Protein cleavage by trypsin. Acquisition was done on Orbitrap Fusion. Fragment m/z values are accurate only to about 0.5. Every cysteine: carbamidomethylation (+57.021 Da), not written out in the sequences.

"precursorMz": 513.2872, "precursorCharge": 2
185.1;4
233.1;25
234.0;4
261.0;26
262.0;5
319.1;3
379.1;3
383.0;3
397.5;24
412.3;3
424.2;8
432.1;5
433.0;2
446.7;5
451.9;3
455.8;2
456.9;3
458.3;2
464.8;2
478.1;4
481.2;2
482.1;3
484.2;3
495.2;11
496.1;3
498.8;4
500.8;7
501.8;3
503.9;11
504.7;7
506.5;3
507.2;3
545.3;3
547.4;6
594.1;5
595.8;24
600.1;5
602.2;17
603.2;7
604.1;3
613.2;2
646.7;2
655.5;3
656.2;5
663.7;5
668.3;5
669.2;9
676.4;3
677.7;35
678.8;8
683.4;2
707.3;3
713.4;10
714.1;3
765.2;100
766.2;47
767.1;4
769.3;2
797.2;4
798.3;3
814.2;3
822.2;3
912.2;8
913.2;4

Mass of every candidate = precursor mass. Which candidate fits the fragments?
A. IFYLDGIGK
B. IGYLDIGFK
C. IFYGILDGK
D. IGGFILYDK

Choice C, IFYGILDGK. Count the b and y ions that match: 8 for A, 4 for B, 14 for C and 4 for D.

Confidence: secure
Interpreted peaks: a2 233.1, b2 261.0, y3 319.1, b3 424.2, y4 432.1, b4 481.2, p-H2O²⁺ 503.9, b5 594.1, y6 602.2, y6 iso1 603.2, b6 707.3, y7 765.2, y7 iso1 766.2, b7 822.2, y8 912.2, y8 iso1 913.2